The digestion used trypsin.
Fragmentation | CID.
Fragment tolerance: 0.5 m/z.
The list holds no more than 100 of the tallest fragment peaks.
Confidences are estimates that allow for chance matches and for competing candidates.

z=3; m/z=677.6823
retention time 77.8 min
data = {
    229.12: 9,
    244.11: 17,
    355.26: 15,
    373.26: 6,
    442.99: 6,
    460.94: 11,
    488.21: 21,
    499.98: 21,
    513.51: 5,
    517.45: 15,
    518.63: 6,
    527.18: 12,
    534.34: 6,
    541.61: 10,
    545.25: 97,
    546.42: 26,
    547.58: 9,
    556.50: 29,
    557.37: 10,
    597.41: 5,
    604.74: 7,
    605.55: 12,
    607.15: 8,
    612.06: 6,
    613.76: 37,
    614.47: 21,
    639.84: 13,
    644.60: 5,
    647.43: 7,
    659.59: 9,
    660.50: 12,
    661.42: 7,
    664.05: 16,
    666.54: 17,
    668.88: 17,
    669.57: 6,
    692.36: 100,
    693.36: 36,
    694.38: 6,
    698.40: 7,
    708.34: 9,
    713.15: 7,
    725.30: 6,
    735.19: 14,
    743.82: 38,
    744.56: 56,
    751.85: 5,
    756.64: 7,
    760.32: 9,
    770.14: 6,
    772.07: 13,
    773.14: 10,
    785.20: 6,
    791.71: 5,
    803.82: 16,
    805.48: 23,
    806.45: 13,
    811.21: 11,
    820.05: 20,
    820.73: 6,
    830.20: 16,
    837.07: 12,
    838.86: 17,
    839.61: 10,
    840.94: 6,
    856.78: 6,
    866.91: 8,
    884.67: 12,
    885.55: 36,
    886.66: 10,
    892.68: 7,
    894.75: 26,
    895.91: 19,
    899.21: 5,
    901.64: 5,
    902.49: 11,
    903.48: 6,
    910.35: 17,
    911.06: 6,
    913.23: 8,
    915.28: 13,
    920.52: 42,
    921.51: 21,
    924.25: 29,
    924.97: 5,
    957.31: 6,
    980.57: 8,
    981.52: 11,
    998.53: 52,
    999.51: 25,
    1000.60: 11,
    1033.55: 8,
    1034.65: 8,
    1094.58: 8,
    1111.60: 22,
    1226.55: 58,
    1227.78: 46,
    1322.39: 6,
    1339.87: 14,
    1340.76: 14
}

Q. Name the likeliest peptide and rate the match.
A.
- ALGIGTNEEIIDLFGDEPK | almost certain

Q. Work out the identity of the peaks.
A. 244.11 y2, 373.26 y3, 488.21 y4, 545.25 y5, 692.36 y6, 805.48 y7, 920.52 y8, 460.94 y8^2, 1033.55 y9, 517.45 y9^2, 838.86 y15^2, 924.25 y17^2, 980.57 y18^2, 355.26 b4, 998.53 b10, 499.98 b10^2, 1111.60 b11, 556.50 b11^2, 1226.55 b12, 613.76 b12^2, 743.82 b14^2, 1094.58 b11-NH3, 830.20 b16^2 or y15-H2O^2, 885.55 b17-H2O^2 or b9, 546.42 y5 M+1, 693.36 y6 M+1, 806.45 y7 M+1, 921.51 y8 M+1, 999.51 b10 M+1

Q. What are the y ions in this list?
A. y2, y3, y4, y5, y6, y7, y8, y9, y15, y17 and y18.

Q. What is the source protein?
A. DNA-directed RNA polymerase subunit beta (rpoB, A0A1M5ZRY5, Butyrivibrio fibrisolvens), residues 202 to 220.

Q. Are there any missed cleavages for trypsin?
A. No, none.

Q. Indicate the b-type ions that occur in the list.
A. b4, b10, b11, b12 and b14.